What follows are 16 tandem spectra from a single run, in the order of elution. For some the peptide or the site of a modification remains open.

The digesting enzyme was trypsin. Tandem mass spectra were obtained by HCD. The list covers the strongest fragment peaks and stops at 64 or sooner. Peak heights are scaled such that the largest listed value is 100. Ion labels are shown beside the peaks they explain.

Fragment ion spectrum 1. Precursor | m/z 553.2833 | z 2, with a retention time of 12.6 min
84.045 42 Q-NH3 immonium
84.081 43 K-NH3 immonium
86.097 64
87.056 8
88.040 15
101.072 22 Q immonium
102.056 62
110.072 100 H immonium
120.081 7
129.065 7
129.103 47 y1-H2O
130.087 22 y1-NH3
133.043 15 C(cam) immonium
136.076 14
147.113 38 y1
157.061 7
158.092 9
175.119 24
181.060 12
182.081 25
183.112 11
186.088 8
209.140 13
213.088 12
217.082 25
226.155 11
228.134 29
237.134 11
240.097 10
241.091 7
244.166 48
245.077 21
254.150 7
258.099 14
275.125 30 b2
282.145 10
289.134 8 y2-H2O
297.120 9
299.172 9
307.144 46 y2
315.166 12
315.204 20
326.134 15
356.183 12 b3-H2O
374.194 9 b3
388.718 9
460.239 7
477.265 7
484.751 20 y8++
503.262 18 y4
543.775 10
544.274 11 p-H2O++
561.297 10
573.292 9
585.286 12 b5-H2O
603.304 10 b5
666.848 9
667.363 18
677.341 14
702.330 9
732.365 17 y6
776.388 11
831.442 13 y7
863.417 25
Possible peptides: {"HHVQTPVC[Carbamidomethyl]K": "very strong, 99%"}
Mods: carbamidomethylation on C8
Formula: C47H76N16O13S
Theoretical neutral mass: 1104.5498 Da
Backbone bonds with an ion: 6 of 8

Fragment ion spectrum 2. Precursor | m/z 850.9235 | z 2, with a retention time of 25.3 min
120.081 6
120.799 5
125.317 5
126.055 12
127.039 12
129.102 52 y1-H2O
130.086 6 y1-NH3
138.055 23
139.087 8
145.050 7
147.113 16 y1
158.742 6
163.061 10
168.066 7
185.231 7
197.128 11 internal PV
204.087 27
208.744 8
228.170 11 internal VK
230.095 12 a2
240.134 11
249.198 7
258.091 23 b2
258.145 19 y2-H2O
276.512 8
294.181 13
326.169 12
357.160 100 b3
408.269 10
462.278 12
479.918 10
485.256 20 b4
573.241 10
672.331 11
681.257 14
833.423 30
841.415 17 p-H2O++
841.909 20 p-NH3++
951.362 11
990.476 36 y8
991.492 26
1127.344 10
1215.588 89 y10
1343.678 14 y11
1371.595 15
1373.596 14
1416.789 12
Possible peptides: {"C[Carbamidomethyl]PVKPQPLVNC[Carbamidomethyl]MEK selected as M+1": "strong, 90%"}
Mods: carbamidomethylation on C1 and carbamidomethylation on C11
Formula: C72H122N20O21S3
Theoretical neutral mass: 1698.8256 Da
Backbone bonds with an ion: 5 of 13

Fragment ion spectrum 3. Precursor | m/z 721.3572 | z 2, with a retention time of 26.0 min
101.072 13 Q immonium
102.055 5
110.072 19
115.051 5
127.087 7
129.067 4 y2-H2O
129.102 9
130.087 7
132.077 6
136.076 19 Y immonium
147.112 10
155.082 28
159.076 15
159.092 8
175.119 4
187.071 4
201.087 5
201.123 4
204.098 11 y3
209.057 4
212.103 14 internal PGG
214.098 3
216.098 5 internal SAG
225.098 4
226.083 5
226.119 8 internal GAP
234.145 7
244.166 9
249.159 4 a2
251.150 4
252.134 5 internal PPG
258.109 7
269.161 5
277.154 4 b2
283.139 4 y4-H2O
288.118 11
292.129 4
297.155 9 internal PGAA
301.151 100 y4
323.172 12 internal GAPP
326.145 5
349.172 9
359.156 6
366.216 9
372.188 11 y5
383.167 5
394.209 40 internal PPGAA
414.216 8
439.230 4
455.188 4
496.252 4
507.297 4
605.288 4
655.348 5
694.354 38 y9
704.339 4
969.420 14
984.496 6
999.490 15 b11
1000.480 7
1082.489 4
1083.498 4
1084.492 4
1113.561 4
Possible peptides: {"LYQSAGGAPPGAAPGGA": "moderate, 75%"}

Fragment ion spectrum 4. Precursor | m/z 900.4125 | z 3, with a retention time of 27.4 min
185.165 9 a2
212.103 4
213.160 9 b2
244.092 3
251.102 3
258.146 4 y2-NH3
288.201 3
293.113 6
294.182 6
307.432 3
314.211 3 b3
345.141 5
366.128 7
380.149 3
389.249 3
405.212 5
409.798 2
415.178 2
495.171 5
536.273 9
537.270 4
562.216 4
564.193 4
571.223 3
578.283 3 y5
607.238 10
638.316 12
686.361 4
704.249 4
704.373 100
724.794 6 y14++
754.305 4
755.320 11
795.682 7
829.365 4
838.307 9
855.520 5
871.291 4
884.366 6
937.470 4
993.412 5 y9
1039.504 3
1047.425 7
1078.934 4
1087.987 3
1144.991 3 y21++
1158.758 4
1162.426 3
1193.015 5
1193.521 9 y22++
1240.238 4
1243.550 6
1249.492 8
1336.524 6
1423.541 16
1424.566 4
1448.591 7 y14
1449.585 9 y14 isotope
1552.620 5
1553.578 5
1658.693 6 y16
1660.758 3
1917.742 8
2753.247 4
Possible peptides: {"LVTPN[Deamidated]EEEKPLPGEGDDNGESSEQK": "moderate, 80%", "LVTPNEEEKPLPGEGDDNGESSEQK selected as M+1": "very weak, 5%"}
Deamidation and a 13C precursor both add about 1 Da.

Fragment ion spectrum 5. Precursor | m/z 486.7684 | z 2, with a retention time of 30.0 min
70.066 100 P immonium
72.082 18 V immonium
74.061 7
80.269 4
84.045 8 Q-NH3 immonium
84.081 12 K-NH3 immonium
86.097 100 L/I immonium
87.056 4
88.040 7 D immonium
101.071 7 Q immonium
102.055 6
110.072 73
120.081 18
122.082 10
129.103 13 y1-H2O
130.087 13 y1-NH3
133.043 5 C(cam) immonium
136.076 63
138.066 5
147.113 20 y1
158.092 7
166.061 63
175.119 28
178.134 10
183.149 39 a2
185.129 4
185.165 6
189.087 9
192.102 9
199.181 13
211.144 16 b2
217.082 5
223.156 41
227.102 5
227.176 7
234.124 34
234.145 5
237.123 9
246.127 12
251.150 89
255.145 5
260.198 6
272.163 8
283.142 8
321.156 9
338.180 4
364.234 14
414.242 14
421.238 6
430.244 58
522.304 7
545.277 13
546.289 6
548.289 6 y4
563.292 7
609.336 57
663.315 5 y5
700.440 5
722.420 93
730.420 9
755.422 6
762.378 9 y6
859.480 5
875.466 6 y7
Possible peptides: {"PLVDLC[Carbamidomethyl]QK": "moderate, 70%"}

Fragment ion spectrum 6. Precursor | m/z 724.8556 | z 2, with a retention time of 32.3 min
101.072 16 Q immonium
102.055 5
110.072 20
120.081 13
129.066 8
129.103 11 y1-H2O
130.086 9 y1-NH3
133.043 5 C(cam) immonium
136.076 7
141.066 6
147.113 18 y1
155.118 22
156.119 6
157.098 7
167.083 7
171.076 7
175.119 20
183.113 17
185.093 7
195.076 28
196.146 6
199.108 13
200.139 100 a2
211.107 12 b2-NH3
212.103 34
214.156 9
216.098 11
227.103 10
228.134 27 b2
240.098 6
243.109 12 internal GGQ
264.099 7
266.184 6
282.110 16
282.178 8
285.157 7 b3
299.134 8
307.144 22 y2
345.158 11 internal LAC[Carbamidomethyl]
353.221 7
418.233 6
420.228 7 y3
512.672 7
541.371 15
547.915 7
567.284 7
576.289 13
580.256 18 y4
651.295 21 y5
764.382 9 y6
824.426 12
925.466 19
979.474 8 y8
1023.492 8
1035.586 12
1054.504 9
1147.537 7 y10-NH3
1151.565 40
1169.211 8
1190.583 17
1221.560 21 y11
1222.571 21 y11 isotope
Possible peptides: {"NIGGQNTLAC[Carbamidomethyl]IC[Carbamidomethyl]K": "very strong, 99%"}
Mods: carbamidomethylation on C10 and carbamidomethylation on C12
Formula: C58H101N19O20S2
Theoretical neutral mass: 1447.6912 Da
Backbone bonds with an ion: 9 of 12

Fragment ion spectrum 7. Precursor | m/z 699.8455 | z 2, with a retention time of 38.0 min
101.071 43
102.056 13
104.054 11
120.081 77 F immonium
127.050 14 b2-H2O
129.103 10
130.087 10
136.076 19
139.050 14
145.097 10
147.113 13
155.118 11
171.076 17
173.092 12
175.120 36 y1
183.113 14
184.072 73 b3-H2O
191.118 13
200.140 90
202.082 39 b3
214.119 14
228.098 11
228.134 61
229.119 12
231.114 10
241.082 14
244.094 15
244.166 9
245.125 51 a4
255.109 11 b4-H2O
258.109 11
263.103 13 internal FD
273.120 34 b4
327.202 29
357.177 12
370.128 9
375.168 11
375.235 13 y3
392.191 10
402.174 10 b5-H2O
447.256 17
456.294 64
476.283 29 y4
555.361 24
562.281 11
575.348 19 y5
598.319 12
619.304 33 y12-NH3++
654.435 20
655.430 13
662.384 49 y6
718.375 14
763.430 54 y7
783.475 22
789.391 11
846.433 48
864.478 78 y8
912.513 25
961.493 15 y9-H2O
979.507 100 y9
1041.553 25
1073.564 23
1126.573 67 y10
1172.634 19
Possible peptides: {"GSGAFDTTSVTSIR": "very strong, 99%"}
Mods: none
Formula: C58H95N17O23
Theoretical neutral mass: 1397.6787 Da
Backbone bonds with an ion: 10 of 13

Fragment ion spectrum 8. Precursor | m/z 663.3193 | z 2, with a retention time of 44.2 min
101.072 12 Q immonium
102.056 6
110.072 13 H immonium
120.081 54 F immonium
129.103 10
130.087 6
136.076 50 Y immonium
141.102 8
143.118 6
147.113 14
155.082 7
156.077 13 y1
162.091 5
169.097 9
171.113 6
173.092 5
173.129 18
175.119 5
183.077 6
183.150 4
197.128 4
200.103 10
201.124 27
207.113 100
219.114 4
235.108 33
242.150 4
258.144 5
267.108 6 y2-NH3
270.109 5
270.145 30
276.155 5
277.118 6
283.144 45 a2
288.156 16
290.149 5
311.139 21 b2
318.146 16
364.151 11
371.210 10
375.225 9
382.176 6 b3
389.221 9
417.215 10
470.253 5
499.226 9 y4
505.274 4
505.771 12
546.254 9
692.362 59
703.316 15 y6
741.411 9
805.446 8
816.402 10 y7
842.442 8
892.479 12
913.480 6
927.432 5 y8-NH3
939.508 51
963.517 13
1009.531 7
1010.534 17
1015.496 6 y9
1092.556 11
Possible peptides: {"YFAQIGFSQQH": "strong, 90%"}
Mods: none
Formula: C62H84N16O17
Theoretical neutral mass: 1324.6200 Da
Backbone bonds with an ion: 6 of 10

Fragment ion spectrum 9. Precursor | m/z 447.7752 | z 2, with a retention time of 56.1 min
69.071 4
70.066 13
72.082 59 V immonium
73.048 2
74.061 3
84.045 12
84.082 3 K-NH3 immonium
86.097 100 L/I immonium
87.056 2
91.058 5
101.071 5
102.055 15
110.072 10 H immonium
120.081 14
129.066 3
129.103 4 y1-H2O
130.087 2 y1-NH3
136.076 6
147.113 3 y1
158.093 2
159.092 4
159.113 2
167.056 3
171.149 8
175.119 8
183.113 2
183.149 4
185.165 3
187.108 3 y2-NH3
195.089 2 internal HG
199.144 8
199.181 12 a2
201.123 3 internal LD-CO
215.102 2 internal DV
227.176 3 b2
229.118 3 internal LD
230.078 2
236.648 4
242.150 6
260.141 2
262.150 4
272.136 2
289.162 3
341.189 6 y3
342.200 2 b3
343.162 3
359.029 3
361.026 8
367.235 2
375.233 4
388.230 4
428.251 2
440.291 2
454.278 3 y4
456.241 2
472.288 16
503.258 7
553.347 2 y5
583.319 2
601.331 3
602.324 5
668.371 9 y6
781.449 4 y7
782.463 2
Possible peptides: {"ILDVLHGK": "moderate, 75%"}

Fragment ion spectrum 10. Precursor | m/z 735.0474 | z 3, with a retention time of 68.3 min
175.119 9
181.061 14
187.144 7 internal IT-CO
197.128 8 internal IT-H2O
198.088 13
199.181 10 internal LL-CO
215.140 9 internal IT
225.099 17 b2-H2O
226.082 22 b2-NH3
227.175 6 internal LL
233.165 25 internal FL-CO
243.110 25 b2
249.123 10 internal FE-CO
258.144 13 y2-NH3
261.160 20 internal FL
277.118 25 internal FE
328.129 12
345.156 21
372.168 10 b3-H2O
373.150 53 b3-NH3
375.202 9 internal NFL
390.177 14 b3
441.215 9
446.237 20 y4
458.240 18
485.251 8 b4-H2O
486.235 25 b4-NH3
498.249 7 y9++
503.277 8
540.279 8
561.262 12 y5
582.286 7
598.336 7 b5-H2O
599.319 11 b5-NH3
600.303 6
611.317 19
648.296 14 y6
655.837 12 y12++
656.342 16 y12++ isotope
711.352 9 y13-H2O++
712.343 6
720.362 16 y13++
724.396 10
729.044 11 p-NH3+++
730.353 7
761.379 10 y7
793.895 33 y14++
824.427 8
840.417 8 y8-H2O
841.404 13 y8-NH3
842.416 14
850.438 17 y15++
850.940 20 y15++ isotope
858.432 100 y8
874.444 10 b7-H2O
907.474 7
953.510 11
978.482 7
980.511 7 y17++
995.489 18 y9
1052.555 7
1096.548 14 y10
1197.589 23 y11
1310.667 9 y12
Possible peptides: {"QNFLLFEITTHPLSDGNQK selected as M+1": "very strong, 99%"}
Mods: none
Formula: C99H152N26O31
Theoretical neutral mass: 2201.1117 Da
Backbone bonds with an ion: 14 of 18

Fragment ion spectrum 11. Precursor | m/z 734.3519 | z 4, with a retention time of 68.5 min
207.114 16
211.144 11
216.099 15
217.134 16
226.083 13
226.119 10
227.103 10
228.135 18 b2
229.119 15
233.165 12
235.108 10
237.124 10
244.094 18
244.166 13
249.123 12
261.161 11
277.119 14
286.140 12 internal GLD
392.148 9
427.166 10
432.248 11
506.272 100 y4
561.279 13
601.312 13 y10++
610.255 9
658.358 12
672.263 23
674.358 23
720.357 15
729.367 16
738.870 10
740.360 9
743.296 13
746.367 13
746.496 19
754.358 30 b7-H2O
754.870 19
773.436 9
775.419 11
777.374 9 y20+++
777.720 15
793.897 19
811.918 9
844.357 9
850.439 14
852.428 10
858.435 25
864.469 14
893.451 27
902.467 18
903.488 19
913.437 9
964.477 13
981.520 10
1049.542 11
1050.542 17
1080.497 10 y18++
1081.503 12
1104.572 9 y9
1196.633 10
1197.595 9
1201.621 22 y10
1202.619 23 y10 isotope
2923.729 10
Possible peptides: {"INEMNGLDGENHMFKPEQLLDPFSR selected as M+3": "weak, 50%", "INEMN[Deamidated]GLDGENHMFKPEQLLDPFSR selected as M+2": "very weak, 30%"}
Deamidation and a 13C precursor both add about 1 Da.

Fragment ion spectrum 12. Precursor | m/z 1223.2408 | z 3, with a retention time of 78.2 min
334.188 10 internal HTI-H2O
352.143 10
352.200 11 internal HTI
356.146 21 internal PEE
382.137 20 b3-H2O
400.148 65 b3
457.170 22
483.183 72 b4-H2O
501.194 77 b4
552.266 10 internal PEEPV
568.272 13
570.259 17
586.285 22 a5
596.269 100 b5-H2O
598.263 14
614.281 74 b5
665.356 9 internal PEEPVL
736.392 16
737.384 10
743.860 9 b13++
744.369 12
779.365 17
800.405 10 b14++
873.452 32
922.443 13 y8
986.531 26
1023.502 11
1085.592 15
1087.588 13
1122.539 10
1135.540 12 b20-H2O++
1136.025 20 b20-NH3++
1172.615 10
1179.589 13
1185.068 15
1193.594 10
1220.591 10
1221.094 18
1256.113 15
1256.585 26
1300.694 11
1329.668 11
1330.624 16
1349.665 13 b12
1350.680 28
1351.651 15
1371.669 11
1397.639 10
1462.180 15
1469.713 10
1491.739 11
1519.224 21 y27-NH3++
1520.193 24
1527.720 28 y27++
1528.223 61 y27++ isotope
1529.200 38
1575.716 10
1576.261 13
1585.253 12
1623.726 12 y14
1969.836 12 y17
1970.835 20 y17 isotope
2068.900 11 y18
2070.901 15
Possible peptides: {"MMHTIPEEPVLAHIVSQMENESNQHVAAFTYN": "strong, 90%"}
Mods: none
Formula: C159H243N43O51S3
Theoretical neutral mass: 3666.6905 Da
Backbone bonds with an ion: 9 of 31

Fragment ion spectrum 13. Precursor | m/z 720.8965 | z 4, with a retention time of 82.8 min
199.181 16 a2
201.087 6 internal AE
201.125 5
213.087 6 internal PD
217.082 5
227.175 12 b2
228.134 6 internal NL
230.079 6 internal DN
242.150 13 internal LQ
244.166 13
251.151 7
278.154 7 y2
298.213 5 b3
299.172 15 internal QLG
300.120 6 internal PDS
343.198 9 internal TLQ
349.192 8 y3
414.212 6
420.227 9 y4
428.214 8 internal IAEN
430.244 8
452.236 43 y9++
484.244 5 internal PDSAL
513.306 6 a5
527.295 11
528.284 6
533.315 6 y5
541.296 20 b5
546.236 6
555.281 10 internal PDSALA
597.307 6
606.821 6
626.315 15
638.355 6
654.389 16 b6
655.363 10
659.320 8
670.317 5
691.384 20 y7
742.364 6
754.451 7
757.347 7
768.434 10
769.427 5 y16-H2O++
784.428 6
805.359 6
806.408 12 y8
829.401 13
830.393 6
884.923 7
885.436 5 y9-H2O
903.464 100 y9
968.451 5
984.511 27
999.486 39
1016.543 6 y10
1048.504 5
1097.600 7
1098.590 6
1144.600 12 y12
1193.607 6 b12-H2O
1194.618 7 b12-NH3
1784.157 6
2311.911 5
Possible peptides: {"IIAENLVDNGATLQLGIGAIPDSALAAMK selected as M+1": "moderate, 80%", "IIAENLVDN[Deamidated]GATLQLGIGAIPDSALAAMK": "very weak, 10%"}
Deamidation and a 13C precursor both add about 1 Da.

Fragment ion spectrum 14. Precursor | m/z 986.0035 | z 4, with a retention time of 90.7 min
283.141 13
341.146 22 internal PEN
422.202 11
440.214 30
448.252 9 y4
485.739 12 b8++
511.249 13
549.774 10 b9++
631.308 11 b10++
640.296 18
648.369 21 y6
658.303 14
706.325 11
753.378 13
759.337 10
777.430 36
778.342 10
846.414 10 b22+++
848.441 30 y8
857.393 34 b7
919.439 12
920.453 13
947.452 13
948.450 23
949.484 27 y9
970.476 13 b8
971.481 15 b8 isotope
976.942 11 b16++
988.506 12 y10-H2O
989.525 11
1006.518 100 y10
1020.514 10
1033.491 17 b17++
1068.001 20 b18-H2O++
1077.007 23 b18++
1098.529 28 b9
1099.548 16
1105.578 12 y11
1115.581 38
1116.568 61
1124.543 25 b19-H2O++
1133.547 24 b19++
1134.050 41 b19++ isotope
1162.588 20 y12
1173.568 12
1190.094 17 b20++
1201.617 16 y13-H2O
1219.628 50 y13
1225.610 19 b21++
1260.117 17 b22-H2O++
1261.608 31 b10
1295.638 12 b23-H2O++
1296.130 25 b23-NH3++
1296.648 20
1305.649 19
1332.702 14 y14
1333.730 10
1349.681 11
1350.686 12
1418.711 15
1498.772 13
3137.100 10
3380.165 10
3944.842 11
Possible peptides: {"RQDWEAAIQYPENDHVLSLIASALGGVGTAESITTAR selected as M+1": "very strong, 99%"}
Mods: none
Formula: C171H271N49O58
Theoretical neutral mass: 3938.9763 Da
Backbone bonds with an ion: 20 of 36

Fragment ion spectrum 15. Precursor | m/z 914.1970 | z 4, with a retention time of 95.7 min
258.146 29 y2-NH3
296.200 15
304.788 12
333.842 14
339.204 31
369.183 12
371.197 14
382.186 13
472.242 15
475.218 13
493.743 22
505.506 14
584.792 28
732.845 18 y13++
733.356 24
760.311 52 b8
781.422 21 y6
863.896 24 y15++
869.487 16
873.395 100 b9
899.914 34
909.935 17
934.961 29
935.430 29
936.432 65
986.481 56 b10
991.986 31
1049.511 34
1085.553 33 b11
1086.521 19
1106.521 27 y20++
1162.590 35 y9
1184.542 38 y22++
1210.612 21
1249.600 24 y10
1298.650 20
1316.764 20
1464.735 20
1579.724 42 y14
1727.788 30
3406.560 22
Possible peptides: {"DPGTSSTNILVTVGVDDIAAFDGSASSYMHQLQQK selected as M+1": "strong, 90%"}
Mods: none
Formula: C156H246N42O57S
Theoretical neutral mass: 3651.7363 Da
Backbone bonds with an ion: 12 of 34

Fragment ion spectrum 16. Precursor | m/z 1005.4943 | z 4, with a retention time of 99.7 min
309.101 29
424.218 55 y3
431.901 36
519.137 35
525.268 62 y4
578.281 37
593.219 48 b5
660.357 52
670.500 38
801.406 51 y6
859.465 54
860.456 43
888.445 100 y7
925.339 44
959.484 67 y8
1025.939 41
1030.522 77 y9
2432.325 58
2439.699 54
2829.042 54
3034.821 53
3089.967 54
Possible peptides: {"DDFNTLAAQNPGFQVWVTGHSLGGAMASLAASYITYNK selected as M+3": "weak, 55%"}